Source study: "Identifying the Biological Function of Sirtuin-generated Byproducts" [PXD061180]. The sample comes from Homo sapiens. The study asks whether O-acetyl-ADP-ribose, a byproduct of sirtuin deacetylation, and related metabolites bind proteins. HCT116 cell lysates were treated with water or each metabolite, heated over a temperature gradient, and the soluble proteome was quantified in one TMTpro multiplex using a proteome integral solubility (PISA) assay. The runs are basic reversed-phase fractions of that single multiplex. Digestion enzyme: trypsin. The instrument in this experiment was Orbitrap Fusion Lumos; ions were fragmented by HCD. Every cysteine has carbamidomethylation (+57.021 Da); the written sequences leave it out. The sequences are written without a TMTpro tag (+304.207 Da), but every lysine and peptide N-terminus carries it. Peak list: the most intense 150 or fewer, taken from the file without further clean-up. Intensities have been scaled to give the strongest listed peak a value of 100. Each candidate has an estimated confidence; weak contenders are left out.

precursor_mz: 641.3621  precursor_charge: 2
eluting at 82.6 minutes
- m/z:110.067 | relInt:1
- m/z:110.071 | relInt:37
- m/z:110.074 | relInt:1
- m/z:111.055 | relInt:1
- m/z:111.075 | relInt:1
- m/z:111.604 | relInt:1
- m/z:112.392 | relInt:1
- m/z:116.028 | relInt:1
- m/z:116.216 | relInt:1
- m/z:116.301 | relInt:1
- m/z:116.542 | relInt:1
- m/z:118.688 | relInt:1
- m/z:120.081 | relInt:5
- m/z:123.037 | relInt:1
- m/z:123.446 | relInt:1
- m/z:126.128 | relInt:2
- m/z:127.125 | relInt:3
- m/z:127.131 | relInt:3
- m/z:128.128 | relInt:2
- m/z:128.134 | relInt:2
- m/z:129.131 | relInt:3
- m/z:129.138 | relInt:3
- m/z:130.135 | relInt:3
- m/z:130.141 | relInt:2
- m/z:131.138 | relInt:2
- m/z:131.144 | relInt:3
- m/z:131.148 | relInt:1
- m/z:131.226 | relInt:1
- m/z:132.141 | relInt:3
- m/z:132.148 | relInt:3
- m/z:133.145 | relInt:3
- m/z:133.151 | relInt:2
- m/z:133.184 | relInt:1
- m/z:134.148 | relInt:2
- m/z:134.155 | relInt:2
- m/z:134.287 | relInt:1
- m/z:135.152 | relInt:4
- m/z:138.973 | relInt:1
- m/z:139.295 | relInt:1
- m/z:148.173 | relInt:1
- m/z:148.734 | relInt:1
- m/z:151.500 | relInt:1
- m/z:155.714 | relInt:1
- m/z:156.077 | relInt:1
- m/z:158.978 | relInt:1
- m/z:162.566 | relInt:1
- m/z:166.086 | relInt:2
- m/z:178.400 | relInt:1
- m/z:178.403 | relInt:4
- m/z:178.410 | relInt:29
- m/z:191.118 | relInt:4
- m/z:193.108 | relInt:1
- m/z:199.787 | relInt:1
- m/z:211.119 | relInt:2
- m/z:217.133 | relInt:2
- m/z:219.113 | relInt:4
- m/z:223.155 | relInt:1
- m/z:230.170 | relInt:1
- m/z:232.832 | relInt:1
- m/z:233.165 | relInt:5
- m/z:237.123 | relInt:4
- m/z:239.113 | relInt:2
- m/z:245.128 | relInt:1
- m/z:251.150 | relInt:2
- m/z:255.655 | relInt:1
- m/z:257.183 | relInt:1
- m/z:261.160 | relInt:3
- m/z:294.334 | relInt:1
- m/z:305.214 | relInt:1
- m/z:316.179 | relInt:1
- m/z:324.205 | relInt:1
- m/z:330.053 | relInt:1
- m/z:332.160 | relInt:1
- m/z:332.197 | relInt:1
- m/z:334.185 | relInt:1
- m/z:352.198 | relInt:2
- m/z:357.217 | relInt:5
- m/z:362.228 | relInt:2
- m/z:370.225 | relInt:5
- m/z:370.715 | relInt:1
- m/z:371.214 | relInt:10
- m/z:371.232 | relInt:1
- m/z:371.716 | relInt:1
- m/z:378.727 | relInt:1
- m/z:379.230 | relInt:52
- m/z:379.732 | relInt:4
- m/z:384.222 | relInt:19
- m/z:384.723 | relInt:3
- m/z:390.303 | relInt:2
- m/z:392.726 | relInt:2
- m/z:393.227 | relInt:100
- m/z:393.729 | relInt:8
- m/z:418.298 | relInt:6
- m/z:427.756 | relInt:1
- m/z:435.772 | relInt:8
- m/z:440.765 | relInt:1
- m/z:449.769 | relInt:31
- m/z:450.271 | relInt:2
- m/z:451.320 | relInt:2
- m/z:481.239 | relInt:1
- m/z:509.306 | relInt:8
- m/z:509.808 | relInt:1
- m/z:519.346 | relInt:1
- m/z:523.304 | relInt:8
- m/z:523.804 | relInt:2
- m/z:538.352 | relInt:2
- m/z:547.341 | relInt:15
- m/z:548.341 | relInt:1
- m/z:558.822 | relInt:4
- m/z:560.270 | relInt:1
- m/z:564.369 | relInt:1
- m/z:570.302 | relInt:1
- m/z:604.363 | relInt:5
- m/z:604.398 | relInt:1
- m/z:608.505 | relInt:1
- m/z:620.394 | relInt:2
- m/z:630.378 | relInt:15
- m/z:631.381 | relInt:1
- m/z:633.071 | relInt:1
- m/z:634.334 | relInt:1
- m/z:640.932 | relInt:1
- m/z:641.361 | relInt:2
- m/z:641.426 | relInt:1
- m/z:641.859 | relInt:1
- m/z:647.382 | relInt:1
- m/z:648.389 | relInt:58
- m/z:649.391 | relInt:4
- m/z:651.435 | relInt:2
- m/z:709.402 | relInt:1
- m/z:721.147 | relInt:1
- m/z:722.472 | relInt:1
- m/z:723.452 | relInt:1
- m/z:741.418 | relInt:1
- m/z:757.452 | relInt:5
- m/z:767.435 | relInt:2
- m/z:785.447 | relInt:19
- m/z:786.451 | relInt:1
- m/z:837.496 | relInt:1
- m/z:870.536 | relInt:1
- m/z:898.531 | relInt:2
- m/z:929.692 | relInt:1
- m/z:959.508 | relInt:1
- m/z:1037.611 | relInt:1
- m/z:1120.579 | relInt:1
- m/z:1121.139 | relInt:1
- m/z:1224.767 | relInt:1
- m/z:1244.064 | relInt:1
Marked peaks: {"110.071": "imm H", "111.075": "imm H+i", "120.081": "imm F", "126.128": "reporter", "127.125": "reporter", "127.131": "reporter", "128.128": "reporter", "128.134": "reporter", "129.131": "reporter", "129.138": "reporter", "130.135": "reporter", "130.141": "reporter", "131.138": "reporter", "131.144": "reporter", "131.148": "reporter", "132.141": "reporter", "132.148": "reporter", "133.145": "reporter", "133.151": "reporter", "134.148": "reporter", "134.155": "reporter", "135.152": "reporter", "166.086": "y1", "211.119": "internal-TH-CO", "219.113": "y2-H2O", "223.155": "internal-HL-CO", "233.165": "internal-LF-CO", "237.123": "y2", "239.113": "internal-TH", "251.150": "internal-HL", "261.160": "internal-LF", "305.214": "intact tag", "332.197": "internal-LFA", "334.185": "internal-THL-H2O", "352.198": "internal-THL", "384.222": "b4-H2O^2", "384.723": "b4-H2O^2+i", "390.303": "a1", "393.227": "b4^2", "393.729": "b4^2+i", "418.298": "b1", "440.765": "b5-H2O^2", "449.769": "b5^2", "450.271": "b5^2+i", "481.239": "internal-ETHL", "519.346": "a2", "523.304": "b6^2", "523.804": "b6^2+i", "547.341": "b2", "548.341": "b2+i", "558.822": "b7^2", "620.394": "a3", "630.378": "b3-H2O", "631.381": "b3-H2O+i", "634.334": "y5", "641.361": "parent^2", "641.859": "parent^2+i", "648.389": "b3", "649.391": "b3+i", "757.452": "a4", "767.435": "b4-H2O", "785.447": "b4", "786.451": "b4+i", "870.536": "a5", "898.531": "b5"}
Peptide candidates:
#1 IETHLFAF, probability 99%
Elemental formula: C56[13C]7H93N11[15N]2O15
Calculated monoisotopic mass: 1280.7090 Da
Share of listed intensity explained: 70%
Bond coverage: 7 of 7
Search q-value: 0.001
Organism: Homo sapiens
Residues the ladder does not order: none